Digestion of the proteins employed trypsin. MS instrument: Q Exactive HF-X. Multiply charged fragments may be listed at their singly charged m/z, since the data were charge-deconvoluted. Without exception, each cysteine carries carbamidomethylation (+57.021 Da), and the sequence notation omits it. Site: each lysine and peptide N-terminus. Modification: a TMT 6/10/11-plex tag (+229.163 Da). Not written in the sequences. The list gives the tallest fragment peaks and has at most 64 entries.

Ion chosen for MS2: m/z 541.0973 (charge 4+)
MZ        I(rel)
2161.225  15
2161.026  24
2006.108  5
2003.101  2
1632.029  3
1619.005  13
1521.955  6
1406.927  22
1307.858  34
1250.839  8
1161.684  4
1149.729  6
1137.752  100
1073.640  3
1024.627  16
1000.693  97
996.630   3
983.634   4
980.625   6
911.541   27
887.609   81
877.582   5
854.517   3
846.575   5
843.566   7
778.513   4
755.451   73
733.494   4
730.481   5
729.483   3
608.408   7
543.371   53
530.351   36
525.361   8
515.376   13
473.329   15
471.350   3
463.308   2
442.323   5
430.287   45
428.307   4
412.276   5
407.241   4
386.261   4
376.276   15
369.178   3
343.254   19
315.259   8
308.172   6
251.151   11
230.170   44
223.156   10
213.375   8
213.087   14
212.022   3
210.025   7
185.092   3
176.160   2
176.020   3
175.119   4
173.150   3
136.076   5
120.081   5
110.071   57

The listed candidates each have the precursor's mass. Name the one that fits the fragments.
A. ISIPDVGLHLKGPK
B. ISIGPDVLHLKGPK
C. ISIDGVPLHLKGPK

The answer is ISIPDVGLHLKGPK, option A. The matched b and y ions number 20 for A, 15 for B and 15 for C.

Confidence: very high
Assignments:
- 376.276: y1
- 473.329: y2
- 530.351: y3
- 887.609: y4
- 1000.693: y5
- 1137.752: y6
- 1250.839: y7
- 1307.858: y8
- 1406.927: y9
- 1521.955: y10
- 1619.005: y11
- 343.254: b1
- 430.287: b2
- 543.371: b3
- 755.451: b5
- 854.517: b6
- 911.541: b7
- 1024.627: b8
- 1161.684: b9
- 1632.029: b11
- 412.276: b2-H2O
- 525.361: b3-H2O
- 315.259: a1
- 515.376: a3
- 996.630: a8
- 185.092: int PD-CO
- 213.087: int PD
- 223.156: int LH-CO
- 251.151: int LH
- 308.172: int GLH
- 369.178: int PDVG
- 407.241: int VGLH
- 471.350: int LK
- 608.408: int HLK
- 110.071: immonium H
- 230.170: cleaved tag